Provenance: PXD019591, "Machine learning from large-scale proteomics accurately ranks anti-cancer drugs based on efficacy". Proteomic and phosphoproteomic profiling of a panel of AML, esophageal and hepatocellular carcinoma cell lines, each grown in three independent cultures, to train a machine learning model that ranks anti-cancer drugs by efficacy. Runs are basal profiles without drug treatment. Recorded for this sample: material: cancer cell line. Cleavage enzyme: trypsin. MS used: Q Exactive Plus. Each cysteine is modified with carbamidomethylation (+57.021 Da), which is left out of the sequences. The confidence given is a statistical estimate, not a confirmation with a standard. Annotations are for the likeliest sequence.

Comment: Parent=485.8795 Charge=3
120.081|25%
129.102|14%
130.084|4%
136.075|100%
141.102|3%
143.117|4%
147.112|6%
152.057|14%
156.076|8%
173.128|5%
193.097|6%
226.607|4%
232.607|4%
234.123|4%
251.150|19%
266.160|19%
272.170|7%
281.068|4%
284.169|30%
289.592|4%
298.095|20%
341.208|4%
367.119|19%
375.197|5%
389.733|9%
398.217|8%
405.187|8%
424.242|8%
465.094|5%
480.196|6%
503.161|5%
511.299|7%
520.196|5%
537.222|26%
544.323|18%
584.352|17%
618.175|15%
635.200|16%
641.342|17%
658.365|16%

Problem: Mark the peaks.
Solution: 147.112 [y1]; 284.169 [y2]; 544.323 [y4]; 658.365 [y5]; 298.095 [b2]; 465.094 [b3]; 289.592 [b4++]; 635.200 [b5]; 129.102 [y1-H2O]; 130.084 [y1-NH3]; 266.160 [y2-H2O]; 641.342 [y5-NH3]; 367.119 [b3-H3PO4]; 537.222 [b5-H3PO4]; 480.196 [p-NH3+++]; 251.150 [int. IH]; 398.217 [int. FIH]; 120.081 [immonium F]; 136.075 [immonium Y]

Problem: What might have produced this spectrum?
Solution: CHS(+79.97)LGYNFIHK, near certain, 99%

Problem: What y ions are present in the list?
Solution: y1, y2, y4 and y5.